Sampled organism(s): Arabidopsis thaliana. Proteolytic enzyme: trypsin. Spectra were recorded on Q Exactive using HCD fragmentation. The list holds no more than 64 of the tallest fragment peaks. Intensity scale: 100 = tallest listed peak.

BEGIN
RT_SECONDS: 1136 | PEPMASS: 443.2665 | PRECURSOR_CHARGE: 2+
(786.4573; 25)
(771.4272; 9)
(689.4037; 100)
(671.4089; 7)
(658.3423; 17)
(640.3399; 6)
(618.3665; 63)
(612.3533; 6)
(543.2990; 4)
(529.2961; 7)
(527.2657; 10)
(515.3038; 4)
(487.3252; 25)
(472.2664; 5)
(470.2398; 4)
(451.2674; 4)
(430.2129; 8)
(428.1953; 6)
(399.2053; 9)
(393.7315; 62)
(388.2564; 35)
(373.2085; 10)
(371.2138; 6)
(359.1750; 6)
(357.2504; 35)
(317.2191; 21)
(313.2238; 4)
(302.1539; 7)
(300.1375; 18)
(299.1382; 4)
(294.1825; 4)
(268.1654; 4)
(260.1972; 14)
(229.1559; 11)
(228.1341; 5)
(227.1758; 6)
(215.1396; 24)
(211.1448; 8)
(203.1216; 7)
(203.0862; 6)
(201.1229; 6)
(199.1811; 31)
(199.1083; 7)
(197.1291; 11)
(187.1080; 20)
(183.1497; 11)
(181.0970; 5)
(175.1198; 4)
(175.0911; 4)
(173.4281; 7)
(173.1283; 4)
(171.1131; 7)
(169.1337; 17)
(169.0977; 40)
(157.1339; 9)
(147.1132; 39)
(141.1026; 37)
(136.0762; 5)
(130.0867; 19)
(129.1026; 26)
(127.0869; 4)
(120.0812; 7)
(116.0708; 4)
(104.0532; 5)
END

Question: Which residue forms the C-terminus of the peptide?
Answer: K, lysine.

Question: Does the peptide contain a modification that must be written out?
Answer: Nope.

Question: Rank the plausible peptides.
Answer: VPAMVAGLK
Confidence in the match: 99%

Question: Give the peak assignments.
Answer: 689.40 y7, 618.37 y6, 393.73 y8^2, 169.10 int PA, 147.11 y1, 141.10 int PA-28, 388.26 y4, 129.10 y1-18, 487.33 y5, 786.46 y8, 317.22 y3, 130.09 y1-17, 300.14 int PAM, 169.13 a2, 260.20 y2, 197.13 b2, 527.27 int PAMVAG, 399.21 b4, 302.15 int AMV, 171.11 int VA, 203.09 int AM, 371.21 a4, 359.18 int MVAG, 228.13 int VAG, 104.05 imm(M), 268.17 b3, 175.09 int AM-28

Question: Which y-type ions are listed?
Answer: y1, y2, y3, y4, y5, y6, y7 and y8.

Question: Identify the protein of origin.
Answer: Leucine-rich repeat (LRR) family protein (At1g33590, A0A1P8AWX3), residues 467 to 475; number of other genes with the same peptide: 2.

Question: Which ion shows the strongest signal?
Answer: m/z 689.4037 is identified as y7, representing the last 7 residues (AMVAGLK), charge 1+.

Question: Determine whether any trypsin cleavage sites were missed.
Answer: The peptide contains none.